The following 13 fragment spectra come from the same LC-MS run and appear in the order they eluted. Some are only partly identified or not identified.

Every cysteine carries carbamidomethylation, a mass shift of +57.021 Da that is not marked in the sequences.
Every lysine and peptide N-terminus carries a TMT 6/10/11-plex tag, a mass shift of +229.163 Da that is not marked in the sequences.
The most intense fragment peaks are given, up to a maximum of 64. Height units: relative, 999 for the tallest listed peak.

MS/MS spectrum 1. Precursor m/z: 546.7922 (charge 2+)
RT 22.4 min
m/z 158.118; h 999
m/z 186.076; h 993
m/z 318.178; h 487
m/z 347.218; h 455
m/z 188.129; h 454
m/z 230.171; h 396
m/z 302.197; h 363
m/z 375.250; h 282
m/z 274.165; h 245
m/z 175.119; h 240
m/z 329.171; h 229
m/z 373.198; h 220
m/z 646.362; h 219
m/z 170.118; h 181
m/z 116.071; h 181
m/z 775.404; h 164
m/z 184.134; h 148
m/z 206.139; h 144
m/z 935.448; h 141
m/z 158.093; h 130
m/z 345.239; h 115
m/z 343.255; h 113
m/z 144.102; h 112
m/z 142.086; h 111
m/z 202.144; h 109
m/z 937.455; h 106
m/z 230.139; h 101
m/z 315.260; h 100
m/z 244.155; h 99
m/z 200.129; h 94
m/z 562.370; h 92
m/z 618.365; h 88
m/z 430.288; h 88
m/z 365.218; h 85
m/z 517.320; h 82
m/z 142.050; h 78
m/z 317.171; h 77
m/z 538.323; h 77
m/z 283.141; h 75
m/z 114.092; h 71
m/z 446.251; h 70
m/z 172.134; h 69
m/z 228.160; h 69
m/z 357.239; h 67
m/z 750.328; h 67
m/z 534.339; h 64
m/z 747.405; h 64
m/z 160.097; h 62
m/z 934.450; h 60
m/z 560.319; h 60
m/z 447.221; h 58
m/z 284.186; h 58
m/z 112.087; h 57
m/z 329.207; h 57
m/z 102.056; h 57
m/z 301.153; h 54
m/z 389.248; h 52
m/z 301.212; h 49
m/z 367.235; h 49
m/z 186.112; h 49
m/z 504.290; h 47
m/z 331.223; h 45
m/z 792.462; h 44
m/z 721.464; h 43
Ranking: {"ISSEEE(me)R": "strong, 90%"}
Assigned peaks: 102.056 immonium E | 112.087 immonium R-NH3 | 158.093 y1-NH3 | 175.119 y1 | 230.171 intact tag | 301.153 y2-NH3 | 315.260 a1 | 318.178 y2 | 343.255 b1 | 430.288 b2 | 447.221 y3 | 517.320 b3 | 618.365 a4 | 646.362 b4 | 747.405 a5 | 750.328 y6 | 775.404 b5

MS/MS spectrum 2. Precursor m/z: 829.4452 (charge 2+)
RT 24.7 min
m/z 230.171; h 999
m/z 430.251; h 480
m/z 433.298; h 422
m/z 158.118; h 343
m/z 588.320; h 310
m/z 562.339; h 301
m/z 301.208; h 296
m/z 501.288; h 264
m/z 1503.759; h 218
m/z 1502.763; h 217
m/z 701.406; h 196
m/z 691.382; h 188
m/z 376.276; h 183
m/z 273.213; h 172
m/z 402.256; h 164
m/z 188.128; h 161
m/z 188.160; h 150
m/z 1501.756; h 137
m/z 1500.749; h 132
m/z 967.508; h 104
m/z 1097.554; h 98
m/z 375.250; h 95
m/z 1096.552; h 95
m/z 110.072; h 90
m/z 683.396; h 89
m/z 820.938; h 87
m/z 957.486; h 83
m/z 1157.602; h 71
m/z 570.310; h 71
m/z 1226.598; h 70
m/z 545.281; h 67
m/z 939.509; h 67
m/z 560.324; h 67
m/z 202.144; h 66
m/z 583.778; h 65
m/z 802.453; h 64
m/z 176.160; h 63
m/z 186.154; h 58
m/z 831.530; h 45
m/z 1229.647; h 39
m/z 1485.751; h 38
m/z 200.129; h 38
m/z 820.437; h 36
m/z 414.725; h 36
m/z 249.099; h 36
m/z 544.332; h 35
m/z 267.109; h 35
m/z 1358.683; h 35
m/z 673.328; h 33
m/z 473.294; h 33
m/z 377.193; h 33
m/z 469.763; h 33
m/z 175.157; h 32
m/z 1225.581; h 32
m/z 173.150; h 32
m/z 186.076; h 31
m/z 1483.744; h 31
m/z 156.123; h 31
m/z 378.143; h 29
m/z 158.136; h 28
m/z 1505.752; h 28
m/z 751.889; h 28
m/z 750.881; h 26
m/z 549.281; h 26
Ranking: {"AEASLEHEEGK": "very strong, 99%"}
Assigned peaks: 110.072 immonium H | 230.171 intact tag | 249.099 int. EH-H2O | 267.109 int. EH | 273.213 a1 | 301.208 b1 | 376.276 y1 | 402.256 a2 | 414.725 y5++ | 430.251 b2 | 433.298 y2 | 473.294 a3 | 501.288 b3 | 544.332 y3-H2O | 560.324 a4 | 562.339 y3 | 570.310 b4-H2O | 588.320 b4 | 683.396 b5-H2O | 691.382 y4 | 701.406 b5 | 820.437 precursor-H2O++ | 820.938 precursor-NH3++ | 939.509 a7 | 957.486 y6 | 967.508 b7 | 1096.552 b8 | 1097.554 b8 iso1 | 1157.602 y8

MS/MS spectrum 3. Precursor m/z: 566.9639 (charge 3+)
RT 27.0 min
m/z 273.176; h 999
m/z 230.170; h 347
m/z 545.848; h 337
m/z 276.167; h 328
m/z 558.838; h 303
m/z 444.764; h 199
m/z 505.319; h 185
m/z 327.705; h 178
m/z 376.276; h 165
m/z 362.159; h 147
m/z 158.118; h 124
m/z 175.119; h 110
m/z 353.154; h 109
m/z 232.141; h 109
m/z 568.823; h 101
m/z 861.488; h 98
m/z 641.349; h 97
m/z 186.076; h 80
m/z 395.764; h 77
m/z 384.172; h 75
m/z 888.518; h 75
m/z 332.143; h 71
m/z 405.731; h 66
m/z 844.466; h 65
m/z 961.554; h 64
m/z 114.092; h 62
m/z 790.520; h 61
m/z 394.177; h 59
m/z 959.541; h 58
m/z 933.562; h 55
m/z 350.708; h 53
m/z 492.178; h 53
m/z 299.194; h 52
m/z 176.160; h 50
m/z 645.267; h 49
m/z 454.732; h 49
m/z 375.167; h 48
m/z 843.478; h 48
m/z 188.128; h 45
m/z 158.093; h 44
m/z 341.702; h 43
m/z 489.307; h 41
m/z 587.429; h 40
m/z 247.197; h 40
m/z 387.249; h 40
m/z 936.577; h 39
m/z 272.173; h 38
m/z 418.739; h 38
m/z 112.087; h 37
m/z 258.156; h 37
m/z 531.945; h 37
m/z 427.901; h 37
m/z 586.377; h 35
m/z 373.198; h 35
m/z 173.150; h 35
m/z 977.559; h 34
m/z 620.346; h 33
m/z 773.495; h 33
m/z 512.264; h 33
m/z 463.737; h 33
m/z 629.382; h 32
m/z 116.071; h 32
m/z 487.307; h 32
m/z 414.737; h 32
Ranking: {"KGEDPLATDTR, carrying a calcium ion in place of two protons (+37.947 Da) at an undetermined site": "weak, 40%"}
Assigned peaks: 112.087 immonium R-NH3 | 158.093 y1-NH3 | 175.119 y1 | 230.170 intact tag | 258.156 y2-H2O | 276.167 y2 | 387.249 b3++ | 454.732 b4-H2O++ | 463.737 b4++ | 512.264 b5++ | 587.429 b1 | 773.495 b3

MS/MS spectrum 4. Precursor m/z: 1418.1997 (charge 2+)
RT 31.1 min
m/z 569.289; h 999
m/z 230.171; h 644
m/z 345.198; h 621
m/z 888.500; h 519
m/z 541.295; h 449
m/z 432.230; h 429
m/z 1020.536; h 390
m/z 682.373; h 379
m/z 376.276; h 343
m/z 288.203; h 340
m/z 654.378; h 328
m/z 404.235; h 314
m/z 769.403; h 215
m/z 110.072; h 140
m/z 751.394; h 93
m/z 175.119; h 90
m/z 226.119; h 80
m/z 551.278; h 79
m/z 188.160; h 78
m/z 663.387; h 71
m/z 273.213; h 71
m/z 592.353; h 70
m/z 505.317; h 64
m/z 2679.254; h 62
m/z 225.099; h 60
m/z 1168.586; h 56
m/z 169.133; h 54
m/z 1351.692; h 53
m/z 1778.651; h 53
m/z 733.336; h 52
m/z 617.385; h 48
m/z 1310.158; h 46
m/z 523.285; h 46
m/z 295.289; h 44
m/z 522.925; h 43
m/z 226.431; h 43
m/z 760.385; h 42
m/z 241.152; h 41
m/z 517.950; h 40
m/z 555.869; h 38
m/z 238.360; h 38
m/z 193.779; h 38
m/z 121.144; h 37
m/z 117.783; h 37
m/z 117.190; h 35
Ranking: {"DSHISPVSDACSTGTTTPQASEK as its M+1 isotope": "strong, 90%"}
Assigned peaks: 110.072 immonium H | 225.099 int. SH | 226.119 int. PQ | 230.171 intact tag | 345.198 b1 | 376.276 y1 | 404.235 a2 | 432.230 b2 | 505.317 y2 | 541.295 a3 | 551.278 b3-H2O | 569.289 b3 | 592.353 y3 | 654.378 a4 | 663.387 y4 | 682.373 b4 | 751.394 b5-H2O | 769.403 b5 | 888.500 y6

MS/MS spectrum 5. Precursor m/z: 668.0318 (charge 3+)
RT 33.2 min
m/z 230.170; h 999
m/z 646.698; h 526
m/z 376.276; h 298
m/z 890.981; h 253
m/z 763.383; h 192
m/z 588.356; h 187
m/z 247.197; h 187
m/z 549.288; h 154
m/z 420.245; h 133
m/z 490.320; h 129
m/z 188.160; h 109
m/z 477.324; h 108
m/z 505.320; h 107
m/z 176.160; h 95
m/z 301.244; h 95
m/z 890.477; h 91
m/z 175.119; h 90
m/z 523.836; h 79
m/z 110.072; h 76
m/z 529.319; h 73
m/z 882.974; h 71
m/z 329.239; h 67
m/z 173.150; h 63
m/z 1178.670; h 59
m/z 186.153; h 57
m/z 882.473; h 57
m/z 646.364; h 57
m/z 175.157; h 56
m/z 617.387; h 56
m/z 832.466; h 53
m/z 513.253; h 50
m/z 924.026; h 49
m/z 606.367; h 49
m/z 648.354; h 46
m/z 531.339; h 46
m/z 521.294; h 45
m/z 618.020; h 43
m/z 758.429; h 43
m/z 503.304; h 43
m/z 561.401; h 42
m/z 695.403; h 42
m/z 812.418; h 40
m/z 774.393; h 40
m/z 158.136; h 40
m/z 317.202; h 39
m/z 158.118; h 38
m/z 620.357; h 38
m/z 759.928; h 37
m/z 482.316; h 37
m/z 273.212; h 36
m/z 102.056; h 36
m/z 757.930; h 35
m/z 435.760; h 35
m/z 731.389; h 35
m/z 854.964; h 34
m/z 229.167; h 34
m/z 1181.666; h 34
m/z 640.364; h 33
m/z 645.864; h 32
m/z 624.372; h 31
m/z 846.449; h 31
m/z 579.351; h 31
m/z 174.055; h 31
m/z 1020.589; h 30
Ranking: {"W(kyn)EVDEM(ox)KETK": "strong, 90%"}
Assigned peaks: 102.056 immonium E | 230.170 intact tag | 376.276 y1 | 420.245 b1 | 477.324 y2 | 482.316 y4++ | 521.294 a2 | 549.288 b2 | 588.356 y3-H2O | 606.367 y3 | 620.357 y6++ | 646.698 precursor-CH4SO+++ | 648.354 b3 | 763.383 b4

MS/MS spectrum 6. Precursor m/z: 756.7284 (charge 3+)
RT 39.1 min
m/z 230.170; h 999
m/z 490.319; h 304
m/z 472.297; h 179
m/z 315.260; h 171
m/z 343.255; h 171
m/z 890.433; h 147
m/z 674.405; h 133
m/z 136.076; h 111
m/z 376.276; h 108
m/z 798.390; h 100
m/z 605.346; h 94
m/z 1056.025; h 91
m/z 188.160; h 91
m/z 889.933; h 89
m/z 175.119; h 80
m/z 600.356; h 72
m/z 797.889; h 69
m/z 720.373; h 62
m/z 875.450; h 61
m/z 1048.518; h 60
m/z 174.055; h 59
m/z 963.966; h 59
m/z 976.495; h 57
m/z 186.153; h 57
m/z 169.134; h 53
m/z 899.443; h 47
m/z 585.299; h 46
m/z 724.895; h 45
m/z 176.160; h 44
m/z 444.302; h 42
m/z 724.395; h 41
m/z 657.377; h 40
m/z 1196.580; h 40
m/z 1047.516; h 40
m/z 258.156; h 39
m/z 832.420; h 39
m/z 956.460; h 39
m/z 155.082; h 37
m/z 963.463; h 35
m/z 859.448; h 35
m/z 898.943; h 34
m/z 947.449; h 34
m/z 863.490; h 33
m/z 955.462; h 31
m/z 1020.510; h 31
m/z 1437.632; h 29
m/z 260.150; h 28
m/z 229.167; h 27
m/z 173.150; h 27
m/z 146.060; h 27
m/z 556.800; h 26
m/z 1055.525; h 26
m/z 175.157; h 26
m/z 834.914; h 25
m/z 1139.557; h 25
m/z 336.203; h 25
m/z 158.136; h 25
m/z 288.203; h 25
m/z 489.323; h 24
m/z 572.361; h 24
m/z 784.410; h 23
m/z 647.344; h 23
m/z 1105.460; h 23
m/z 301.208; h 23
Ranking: {"IEQGW(diox)TYGPVRDDNK": "strong, 90%"}
Assigned peaks: 136.076 immonium Y | 155.082 int. GP | 230.170 intact tag | 315.260 a1 | 343.255 b1 | 376.276 y1 | 444.302 a2 | 472.297 b2 | 490.319 y2 | 556.800 y8-NH3++ | 572.361 a3 | 600.356 b3 | 605.346 y3 | 657.377 b4 | 720.373 y4 | 797.889 y11-NH3++ | 798.390 y11-NH3++ iso1 | 832.420 b12++ | 834.914 y12++ | 859.448 y5-NH3 | 875.450 b5 | 889.933 b13++ | 890.433 y13-NH3++ | 898.943 y13++ | 899.443 y13++ iso1 | 963.463 y14++ | 963.966 y14++ iso1 | 976.495 b6 | 1139.557 b7 | 1196.580 b8

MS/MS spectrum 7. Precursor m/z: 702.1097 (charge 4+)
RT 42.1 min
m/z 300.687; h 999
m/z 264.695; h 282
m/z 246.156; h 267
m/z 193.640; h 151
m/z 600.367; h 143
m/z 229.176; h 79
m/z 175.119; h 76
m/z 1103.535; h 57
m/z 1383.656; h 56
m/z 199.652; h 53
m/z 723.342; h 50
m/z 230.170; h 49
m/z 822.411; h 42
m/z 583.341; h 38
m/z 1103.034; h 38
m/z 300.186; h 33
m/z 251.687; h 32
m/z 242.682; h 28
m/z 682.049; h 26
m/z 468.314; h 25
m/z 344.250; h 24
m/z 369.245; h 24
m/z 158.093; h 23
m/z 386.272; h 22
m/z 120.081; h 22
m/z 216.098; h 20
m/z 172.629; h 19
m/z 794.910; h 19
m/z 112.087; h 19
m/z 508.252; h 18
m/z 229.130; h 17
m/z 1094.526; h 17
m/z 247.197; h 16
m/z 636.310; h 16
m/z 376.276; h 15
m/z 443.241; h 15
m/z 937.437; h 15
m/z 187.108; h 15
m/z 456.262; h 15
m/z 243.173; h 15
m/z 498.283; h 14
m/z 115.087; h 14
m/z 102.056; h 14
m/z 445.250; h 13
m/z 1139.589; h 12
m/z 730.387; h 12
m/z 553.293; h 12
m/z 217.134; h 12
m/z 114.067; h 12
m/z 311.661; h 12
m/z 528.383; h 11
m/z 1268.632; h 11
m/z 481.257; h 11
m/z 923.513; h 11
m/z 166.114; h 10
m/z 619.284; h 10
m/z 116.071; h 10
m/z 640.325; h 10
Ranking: {"RVDPPFRPSLQSEEDVSQFDAR as its M+1 isotope": "strong, 85%"}
Assigned peaks: 102.056 immonium E | 112.087 immonium R-NH3 | 120.081 immonium F | 158.093 y1-NH3 | 175.119 y1 | 187.108 int. VS | 193.640 b1++ | 216.098 int. QS | 229.130 y2-NH3 | 230.170 intact tag | 243.173 b2++ | 246.156 y2 | 300.687 b3++ | 386.272 b1 | 468.314 b2-NH3 | 498.283 int. PPFR | 508.252 y4 | 583.341 b3-NH3 | 600.367 b3 | 619.284 y5-NH3 | 636.310 y5 | 723.342 y6 | 822.411 y7 | 937.437 y8 | 1094.526 y19-NH3++ | 1103.034 y19++ | 1103.535 y19++ iso1

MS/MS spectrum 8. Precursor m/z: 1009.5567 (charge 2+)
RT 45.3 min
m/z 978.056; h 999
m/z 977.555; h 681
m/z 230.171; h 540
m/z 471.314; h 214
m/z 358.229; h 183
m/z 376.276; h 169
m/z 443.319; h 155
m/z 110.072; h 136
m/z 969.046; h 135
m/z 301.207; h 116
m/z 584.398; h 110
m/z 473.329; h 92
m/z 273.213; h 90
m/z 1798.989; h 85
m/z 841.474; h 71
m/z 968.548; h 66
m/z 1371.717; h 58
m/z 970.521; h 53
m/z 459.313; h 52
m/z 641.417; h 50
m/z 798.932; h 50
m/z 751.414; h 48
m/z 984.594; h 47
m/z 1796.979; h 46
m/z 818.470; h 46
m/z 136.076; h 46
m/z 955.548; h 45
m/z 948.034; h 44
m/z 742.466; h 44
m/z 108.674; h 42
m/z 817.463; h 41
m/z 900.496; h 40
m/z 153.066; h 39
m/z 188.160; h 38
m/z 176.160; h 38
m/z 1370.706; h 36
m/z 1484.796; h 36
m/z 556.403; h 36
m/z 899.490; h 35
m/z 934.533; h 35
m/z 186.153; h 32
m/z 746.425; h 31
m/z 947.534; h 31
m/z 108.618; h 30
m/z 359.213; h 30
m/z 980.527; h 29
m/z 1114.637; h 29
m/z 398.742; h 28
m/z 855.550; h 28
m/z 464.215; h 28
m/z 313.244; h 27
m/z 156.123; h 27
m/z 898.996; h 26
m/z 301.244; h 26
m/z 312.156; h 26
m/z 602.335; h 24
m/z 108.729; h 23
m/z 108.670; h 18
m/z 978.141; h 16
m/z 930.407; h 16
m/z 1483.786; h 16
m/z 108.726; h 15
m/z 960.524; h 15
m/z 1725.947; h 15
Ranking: {"AGLLGTLEEM(ox)RD(-h2o)EK": "moderate, 70%", "AGLLGTLEEM(ox)RDE(-h2o)K": "very weak, 15%"}
Assigned peaks for the leading candidate: 230.171 intact tag | 273.213 a1 | 301.207 b1 | 358.229 b2 | 376.276 y1 | 443.319 a3 | 471.314 b3 | 556.403 a4 | 584.398 b4 | 602.335 y3 | 641.417 b5 | 742.466 b6 | 841.474 y5-CH4SO | 855.550 b7 | 970.521 y6-CH4SO | 977.555 precursor-CH4SO++ | 978.056 precursor-CH4SO++ iso1 | 984.594 b8 | 1370.706 y10-CH4SO | 1371.717 y10-CH4SO iso1

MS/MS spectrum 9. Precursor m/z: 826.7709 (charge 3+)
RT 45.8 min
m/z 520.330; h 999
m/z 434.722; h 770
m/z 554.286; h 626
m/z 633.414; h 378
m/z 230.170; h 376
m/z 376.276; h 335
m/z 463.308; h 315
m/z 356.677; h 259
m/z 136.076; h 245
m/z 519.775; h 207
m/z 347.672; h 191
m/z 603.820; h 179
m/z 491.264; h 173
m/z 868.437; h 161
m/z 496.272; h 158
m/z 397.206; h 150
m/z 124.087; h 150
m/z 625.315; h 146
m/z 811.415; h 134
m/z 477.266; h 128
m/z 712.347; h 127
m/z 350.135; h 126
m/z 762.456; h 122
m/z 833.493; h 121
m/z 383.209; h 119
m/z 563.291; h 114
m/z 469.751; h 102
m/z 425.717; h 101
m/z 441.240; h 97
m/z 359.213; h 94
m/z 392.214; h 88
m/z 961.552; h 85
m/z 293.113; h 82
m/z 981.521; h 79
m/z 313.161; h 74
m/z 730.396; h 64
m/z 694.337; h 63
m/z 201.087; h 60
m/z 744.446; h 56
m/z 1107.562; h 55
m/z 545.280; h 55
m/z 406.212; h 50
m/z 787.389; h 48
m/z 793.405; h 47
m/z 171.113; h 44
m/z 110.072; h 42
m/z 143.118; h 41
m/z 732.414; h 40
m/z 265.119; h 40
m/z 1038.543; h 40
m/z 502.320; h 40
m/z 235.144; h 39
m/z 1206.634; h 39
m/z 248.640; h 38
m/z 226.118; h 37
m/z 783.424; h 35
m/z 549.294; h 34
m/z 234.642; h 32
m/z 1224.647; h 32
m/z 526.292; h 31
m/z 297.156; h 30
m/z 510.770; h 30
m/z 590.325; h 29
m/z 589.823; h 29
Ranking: {"EHESVGLGSVYEGAAEIGSK as its M+1 isotope": "very strong, 99%"}
Assigned peaks: 110.072 immonium H | 136.076 immonium Y | 143.118 int. GL-CO | 171.113 int. GL | 201.087 int. AE | 230.170 intact tag | 248.640 b2++ | 265.119 int. YE-CO | 293.113 int. YE | 313.161 b3++ | 347.672 b4-H2O++ | 350.135 int. YEG | 356.677 b4++ | 359.213 b1 | 376.276 y1 | 397.206 b5-H2O++ | 406.212 b5++ | 425.717 b6-H2O++ | 434.722 b6++ | 463.308 y2 | 491.264 b7++ | 496.272 b2 | 502.320 y3-H2O | 510.770 b8-H2O++ | 519.775 b8++ | 520.330 y3 | 554.286 b9-H2O++ | 563.291 b9++ | 603.820 b10-H2O++ | 625.315 b3 | 633.414 y4 | 694.337 b4-H2O | 712.347 b4 | 744.446 y5-H2O | 762.456 y5 | 783.424 a5 | 787.389 b13++ | 793.405 b5-H2O | 811.415 b5 | 833.493 y6 | 868.437 b6 | 961.552 y8 | 981.521 b7 | 1038.543 b8 | 1107.562 b9-H2O | 1206.634 b10-H2O | 1224.647 b10

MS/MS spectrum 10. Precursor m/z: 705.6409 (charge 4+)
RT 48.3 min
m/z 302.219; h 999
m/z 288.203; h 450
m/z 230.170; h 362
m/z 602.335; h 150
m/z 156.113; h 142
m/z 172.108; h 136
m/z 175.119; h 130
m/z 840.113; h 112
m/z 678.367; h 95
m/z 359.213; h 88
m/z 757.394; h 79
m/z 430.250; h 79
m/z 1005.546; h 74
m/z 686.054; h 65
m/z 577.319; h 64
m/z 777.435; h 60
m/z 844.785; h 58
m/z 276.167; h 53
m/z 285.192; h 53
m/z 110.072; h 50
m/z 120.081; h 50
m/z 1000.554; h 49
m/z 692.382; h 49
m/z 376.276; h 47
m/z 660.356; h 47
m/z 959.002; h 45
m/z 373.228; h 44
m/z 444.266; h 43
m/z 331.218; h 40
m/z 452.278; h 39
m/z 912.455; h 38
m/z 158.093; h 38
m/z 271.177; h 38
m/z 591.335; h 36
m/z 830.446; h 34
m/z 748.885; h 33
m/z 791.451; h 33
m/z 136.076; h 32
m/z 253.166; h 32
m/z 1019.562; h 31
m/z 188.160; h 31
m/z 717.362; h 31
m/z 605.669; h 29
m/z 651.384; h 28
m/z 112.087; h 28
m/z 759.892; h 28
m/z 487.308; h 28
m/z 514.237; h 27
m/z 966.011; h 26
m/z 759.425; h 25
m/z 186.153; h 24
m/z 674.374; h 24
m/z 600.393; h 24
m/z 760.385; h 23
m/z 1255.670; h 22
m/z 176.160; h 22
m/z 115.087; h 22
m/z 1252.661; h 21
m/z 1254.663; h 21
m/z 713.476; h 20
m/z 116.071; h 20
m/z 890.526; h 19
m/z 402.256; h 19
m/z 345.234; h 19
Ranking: {"EAFTVIDQNRDGIIDKE(me)DLR": "moderate, 75%", "EAFTVIDQNRDGIIDKED(me)LR": "very weak, 15%"}
Assigned peaks for the leading candidate: 112.087 immonium R-NH3 | 120.081 immonium F | 158.093 y1-NH3 | 175.119 y1 | 230.170 intact tag | 271.177 y2-NH3 | 288.203 y2 | 331.218 a1 | 359.213 b1 | 402.256 a2 | 430.250 b2 | 452.278 y5++ | 514.237 int. DQNR | 577.319 b3 | 605.669 y13+++ | 651.384 y9++ | 660.356 b4-H2O | 678.367 b4 | 759.425 b5-H2O | 759.892 b11++ | 777.435 b5 | 844.785 b18+++ | 890.526 b6 | 959.002 b15++ | 1000.554 y6-H2O | 1005.546 b7

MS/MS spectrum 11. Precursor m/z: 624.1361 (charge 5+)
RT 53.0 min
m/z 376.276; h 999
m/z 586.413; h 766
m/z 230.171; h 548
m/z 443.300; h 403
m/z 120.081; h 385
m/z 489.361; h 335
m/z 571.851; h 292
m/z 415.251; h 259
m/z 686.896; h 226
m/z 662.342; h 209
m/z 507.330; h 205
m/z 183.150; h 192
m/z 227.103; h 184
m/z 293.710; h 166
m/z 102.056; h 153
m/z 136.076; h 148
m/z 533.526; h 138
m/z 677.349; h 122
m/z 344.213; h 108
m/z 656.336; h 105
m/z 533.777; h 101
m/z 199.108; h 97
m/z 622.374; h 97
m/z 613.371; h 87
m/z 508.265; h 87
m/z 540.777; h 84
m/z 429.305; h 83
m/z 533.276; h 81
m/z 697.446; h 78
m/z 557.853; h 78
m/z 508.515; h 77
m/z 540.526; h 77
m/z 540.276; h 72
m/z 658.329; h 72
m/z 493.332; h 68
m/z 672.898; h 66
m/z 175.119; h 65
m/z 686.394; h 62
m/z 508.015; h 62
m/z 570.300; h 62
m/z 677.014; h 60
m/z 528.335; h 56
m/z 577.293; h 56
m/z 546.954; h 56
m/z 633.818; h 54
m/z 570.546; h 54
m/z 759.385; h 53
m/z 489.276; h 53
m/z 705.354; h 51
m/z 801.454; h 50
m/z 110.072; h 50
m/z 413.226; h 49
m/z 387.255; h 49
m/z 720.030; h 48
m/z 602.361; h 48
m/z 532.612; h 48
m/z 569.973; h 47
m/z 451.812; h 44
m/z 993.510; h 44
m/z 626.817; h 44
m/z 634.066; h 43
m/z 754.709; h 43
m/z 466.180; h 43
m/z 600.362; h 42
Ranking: {"NALKQETEVELYNEFPEPIK + a calcium ion in place of two protons (+37.947 Da) (site open)": "strong, 90%"}
Assigned peaks: 102.056 immonium E | 120.081 immonium F | 136.076 immonium Y | 199.108 int. PE-CO | 227.103 int. PE | 230.171 intact tag | 293.710 y3++ | 344.213 b1 | 376.276 y1 | 387.255 a2 | 415.251 b2 | 443.300 b4++ | 489.361 y2 | 507.330 b5++ | 528.335 b3 | 571.851 b6++ | 586.413 y3 | 613.371 b7-H2O++ | 622.374 b7++ | 686.896 b8++ | 697.446 y4-H2O

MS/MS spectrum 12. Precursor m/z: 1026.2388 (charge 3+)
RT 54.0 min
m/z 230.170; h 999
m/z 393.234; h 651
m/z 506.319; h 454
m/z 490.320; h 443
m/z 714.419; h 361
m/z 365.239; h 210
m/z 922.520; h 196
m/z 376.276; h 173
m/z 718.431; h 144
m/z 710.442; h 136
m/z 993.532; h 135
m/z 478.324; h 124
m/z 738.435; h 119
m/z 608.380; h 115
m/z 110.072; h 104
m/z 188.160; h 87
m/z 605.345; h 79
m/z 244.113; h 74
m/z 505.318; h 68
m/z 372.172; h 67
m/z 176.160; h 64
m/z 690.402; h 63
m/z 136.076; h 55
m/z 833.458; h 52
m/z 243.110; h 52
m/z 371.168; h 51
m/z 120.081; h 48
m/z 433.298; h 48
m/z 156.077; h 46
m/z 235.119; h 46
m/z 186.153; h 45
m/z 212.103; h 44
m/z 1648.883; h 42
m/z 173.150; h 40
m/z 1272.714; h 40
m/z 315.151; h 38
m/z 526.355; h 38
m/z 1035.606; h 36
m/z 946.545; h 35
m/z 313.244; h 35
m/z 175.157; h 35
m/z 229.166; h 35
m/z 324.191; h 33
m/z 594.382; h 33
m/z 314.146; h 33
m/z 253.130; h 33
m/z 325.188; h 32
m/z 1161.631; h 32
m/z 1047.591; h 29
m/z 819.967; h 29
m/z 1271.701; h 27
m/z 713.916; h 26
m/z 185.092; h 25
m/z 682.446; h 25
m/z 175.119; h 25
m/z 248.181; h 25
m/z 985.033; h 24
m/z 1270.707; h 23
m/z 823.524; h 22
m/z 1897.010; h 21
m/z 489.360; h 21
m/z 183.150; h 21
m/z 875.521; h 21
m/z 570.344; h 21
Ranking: {"YLPSPAKPDPNLYNTLDLN(deam)GGK as its M+1 isotope": "strong, 90%"}
Assigned peaks: 136.076 immonium Y | 185.092 int. PS | 212.103 int. PN | 230.170 intact tag | 325.188 int. PNL | 365.239 a1 | 376.276 y1 | 393.234 b1 | 433.298 y2 | 478.324 a2 | 490.320 y3 | 506.319 b2 | 526.355 int. PAK | 570.344 int. KPD | 605.345 y4 | 608.380 b7++ | 690.402 b4 | 710.442 int. PSPAK | 714.419 b9++ | 718.431 y5 | 738.435 int. PAKPD | 819.967 b11++ | 833.458 y6 | 946.545 y7 | 1047.591 y8 | 1161.631 y9 | 1648.883 y13

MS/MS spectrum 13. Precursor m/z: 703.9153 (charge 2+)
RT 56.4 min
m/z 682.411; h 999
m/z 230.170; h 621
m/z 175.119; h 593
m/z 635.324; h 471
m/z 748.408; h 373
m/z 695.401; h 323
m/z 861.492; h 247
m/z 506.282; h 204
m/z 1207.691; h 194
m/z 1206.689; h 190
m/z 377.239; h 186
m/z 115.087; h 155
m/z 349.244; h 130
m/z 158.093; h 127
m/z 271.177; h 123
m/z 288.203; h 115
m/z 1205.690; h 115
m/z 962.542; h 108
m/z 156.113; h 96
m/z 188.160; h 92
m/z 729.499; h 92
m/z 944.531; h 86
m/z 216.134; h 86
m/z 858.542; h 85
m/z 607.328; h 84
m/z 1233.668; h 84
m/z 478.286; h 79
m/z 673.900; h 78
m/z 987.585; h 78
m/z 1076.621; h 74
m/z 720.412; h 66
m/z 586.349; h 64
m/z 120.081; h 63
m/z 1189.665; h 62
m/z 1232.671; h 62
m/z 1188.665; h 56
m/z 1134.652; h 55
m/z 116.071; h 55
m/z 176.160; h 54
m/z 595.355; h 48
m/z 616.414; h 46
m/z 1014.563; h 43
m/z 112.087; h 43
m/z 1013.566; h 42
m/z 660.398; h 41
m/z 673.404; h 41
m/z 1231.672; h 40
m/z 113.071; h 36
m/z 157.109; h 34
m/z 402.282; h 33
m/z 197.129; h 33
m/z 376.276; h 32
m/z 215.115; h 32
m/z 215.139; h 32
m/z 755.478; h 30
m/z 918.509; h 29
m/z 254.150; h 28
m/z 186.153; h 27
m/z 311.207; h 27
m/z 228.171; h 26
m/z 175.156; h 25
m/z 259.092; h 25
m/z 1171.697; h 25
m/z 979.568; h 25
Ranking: {"FEEILTR(cit)LR": "strong, 90%"}
Assigned peaks: 112.087 immonium R-NH3 | 120.081 immonium F | 157.109 y1-H2O | 158.093 y1-NH3 | 175.119 y1 | 197.129 int. LT-H2O | 215.139 int. LT | 230.170 intact tag | 259.092 int. EE | 271.177 y2-NH3 | 288.203 y2 | 349.244 a1 | 377.239 b1 | 478.286 a2 | 506.282 b2 | 607.328 a3 | 635.324 b3 | 695.401 precursor-NH3++ | 720.412 a4 | 748.408 b4 | 755.478 y6-NH3 | 861.492 b5 | 944.531 b6-H2O | 962.542 b6 | 1013.566 y8-NH3 | 1014.563 y8-NH3 iso1

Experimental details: Sampled organism(s): Mus musculus. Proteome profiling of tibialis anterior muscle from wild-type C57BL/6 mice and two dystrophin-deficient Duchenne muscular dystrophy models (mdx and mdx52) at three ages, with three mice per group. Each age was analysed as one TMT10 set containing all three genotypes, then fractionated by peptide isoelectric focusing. Sample conditions: strain: C57BL/6 background; material: tibialis anterior muscle; health: mixed: healthy and Duchenne muscular dystrophy models; time: 16 weeks of age; multiplexed genotypes: wild type, mdx, mdx52 (3 mice each); fraction: IEF fraction 46. The protease here was trypsin. Acquisition: HCD on Q Exactive.